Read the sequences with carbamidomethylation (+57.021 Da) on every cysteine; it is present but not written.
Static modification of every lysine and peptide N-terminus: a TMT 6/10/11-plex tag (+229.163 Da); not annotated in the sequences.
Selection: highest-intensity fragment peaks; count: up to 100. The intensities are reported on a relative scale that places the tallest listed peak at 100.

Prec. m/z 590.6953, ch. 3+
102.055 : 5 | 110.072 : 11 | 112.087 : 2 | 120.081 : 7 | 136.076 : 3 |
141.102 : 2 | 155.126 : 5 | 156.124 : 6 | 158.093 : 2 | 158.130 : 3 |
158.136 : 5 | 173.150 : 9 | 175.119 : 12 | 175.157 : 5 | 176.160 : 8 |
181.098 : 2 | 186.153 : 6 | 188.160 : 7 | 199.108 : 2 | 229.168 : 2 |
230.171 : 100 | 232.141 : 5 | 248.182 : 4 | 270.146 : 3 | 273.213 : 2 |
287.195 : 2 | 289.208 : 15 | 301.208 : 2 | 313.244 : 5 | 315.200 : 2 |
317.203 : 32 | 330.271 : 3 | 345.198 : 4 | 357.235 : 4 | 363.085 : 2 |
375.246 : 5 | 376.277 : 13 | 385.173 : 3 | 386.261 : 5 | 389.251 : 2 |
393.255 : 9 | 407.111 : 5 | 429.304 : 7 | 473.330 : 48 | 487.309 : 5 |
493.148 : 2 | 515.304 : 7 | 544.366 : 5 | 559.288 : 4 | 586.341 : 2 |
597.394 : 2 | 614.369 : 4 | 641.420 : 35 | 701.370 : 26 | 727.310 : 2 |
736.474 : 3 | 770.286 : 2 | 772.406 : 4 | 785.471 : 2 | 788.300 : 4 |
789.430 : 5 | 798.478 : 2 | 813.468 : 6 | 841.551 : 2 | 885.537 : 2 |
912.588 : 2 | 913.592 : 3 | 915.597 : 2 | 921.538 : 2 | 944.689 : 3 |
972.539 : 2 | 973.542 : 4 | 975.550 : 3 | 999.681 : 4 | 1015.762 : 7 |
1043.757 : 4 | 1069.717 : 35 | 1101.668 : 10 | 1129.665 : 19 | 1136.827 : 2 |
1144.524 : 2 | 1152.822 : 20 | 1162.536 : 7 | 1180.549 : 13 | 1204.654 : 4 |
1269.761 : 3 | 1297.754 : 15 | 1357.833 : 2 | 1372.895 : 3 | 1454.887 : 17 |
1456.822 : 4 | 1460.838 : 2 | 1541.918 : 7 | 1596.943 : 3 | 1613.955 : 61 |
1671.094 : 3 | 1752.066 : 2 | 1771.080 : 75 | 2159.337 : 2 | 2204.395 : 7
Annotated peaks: y1 +K = 376.28, y2 +P = 473.33, y3 +A = 544.37, y4 +P = 641.42, y6 +AK = 1069.72, b1 +S = 317.20, b3 +PT = 515.30, b4 +A = 586.34, b5 +D = 701.37, b6 +A = 772.41, b7 +K = 1129.67, b9 +PA = 1297.75, a1 = 289.21, a2 = 386.26, a3 = 487.31, a7 = 1101.67, a9 = 1269.76, p 2+ = 885.54, PTA internal = 270.15, PTAD internal = 385.17, AKPA internal = 597.39, PTADAK internal = 813.47, cleaved tag = 230.17
Call: SPTADAKPAPK, 0.99
Calculated mass: 1769.0656 Da
Error: -0.8 ppm
Bond coverage: 9 of 10
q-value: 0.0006
Measured neutral mass: 1769.064 Da

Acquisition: The sample originates from Homo sapiens. Experimental condition: strain: iPSC line with NKX2-1 GFP and SFTPC tdTomato reporters; material: iPSC-derived alveolar epithelial type 2 cells; genotype: doxycycline-inducible KRAS G12D in AAVS1; extract: whole proteome; tmt mix: doxycycline vs vehicle. Protein cleavage by trypsin. Instrument of acquisition: Q Exactive HF-X. Where isotope peaks gave a fragment's charge, it was converted to its singly charged m/z.